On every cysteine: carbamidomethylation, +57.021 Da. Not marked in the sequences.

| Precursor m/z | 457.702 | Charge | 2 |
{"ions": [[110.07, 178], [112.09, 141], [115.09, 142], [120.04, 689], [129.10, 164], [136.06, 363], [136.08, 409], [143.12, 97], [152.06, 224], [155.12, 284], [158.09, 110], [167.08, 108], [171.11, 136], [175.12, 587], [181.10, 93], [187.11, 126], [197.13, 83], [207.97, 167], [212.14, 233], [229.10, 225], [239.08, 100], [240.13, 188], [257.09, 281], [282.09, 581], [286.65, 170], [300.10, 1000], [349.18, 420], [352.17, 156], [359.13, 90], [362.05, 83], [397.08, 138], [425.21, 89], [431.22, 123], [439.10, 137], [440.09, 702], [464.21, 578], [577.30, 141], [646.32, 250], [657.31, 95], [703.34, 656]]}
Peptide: LGS(+79.97)IDSSR
Confidence in the match: 0.99
Theoretical neutral mass: 913.3906 Da; Backbone bonds with an ion: 5 of 7; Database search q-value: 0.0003; Neutral mass: 913.389 Da; Order taken from the database: L1-G2
Assignments:
- y1, 175.12
- y3, 349.18
- y4, 464.21
- y5, 577.30
- b2, 171.11
- y1-NH3, 158.09
- y6-H3PO4, 646.32
- y7-H3PO4, 703.34
- y7-H3PO4++, 352.17
- b3-H3PO4, 240.13
- a2, 143.12
- Imm-R-NH3, 112.09

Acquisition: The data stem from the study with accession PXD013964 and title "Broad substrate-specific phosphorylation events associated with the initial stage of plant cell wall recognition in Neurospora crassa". Source organism: Neurospora crassa. Sample details: strain: FGSC 2489; genotype: wild type; medium: Vogel's salts, pre-grown on 2% sucrose; treatment: D-glucose; dose: 2 mM; time: 2 minute; extract: IMAC phosphopeptide enrichment. Cleaved with trypsin. MS used: Q Exactive.